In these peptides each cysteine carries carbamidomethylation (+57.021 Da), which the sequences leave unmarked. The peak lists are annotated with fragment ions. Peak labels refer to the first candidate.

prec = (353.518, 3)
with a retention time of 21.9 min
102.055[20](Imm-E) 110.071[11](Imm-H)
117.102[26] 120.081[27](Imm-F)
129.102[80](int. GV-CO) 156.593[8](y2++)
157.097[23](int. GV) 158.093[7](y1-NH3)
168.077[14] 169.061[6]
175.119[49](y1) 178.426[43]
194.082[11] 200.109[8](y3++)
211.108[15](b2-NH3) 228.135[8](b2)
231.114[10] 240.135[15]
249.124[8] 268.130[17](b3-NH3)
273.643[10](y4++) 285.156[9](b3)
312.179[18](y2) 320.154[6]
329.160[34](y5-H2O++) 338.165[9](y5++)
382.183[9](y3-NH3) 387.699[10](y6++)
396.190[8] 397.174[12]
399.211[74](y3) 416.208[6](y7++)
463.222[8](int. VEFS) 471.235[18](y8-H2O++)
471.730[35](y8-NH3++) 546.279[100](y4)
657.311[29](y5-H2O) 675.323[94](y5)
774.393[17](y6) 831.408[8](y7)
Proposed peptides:
1. VQGVEFSHR (99%)
Molecular formula: C46H71N15O14; Bonds covered: 7 of 8; Protein's organism: Homo sapiens

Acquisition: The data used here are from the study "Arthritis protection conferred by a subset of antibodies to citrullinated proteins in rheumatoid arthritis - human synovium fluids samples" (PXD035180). Taxon: Homo sapiens. Synovial fluid from rheumatoid arthritis patients was subjected to immunoprecipitation with monoclonal anti-citrullinated protein antibodies (E4, L2, and the non-citrulline-binding mutant E4m) to identify captured proteins. Recorded for this sample: material: synovial fluid, immunoprecipitated; clinical group: rheumatoid arthritis. Proteins were digested with trypsin. The instrument in this experiment was Orbitrap Fusion Lumos; ions were fragmented by HCD.